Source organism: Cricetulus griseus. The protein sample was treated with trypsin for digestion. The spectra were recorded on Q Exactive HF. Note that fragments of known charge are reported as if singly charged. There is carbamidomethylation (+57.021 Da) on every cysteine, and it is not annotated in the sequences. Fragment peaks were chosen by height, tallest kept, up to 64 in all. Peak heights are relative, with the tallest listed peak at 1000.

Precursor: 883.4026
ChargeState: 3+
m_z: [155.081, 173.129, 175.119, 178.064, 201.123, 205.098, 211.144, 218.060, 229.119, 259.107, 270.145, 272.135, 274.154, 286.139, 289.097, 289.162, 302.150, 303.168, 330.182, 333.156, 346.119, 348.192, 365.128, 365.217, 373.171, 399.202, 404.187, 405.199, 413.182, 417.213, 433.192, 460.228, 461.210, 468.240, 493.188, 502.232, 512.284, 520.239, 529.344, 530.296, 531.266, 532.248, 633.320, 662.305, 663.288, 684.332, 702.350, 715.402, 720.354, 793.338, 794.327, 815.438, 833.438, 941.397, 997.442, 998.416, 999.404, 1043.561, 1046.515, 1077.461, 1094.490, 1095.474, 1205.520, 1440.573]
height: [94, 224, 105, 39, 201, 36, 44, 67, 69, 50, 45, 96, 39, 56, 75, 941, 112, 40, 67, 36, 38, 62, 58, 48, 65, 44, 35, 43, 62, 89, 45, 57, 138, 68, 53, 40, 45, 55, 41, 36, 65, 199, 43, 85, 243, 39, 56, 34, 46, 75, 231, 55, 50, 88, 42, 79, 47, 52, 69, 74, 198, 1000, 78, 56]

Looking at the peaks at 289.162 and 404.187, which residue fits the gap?
For a gap of 115.025, the match is asparagine (N) with deamidation, with residue mass 115.027.

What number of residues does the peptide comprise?
24 residues long.

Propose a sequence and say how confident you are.
SLFSLGDIVEFGCQPGFMMAGN(+0.98)NR
Match probability: 0.99

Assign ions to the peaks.
155.081 (internal PG) | 173.129 (a2) | 175.119 (y1) | 201.123 (b2) | 205.098 (internal FG) | 218.060 (internal GC) | 229.119 (internal DI) | 272.135 (y2-NH3) | 286.139 (internal LGD) | 289.097 (internal CQ) | 289.162 (y2) | 302.150 (internal PGF) | 330.182 (b3-H2O) | 346.119 (internal GCQ) | 348.192 (b3) | 365.128 (internal FGC) | 373.171 (internal SLGD) | 404.187 (y3) | 417.213 (b4-H2O) | 433.192 (internal PGFM) | 461.210 (y4) | 493.188 (internal FGCQ) | 530.296 (b5-H2O) | 532.248 (y5) | 663.288 (y6) | 702.350 (b7-H2O) | 720.354 (b7) | 794.327 (y7) | 833.438 (b8) | 941.397 (y8) | 998.416 (y9) | 1095.474 (y10) | 1440.573 (y13)

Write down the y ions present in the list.
y1, y2, y3, y4, y5, y6, y7, y8, y9, y10 and y13.